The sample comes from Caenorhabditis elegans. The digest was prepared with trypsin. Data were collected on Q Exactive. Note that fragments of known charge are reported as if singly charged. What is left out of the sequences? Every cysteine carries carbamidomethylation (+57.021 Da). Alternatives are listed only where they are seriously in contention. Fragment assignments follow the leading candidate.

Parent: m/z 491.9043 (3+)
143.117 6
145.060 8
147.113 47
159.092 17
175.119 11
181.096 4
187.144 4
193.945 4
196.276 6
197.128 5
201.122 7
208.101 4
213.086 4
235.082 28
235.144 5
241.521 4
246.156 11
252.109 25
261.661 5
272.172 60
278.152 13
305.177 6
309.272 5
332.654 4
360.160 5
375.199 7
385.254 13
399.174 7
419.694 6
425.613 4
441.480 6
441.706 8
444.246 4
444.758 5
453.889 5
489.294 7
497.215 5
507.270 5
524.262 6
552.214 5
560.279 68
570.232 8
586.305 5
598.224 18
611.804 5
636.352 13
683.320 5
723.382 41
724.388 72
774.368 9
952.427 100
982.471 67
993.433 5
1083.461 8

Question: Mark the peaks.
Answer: y1 (147.113) | y2 (278.152) | y6 (774.368) | y10++ (611.804) | y11+++ (453.889) | b2 (252.109) | b3 (399.174) | b8 (952.427) | b9 (1083.461) | b2-NH3 (235.082) | b5-NH3 (570.232) | b6-NH3 (683.320) | internal DMI (360.160) | internal LHDM (497.215)

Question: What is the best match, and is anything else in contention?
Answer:
* NHFSTLHDMIMK: 99%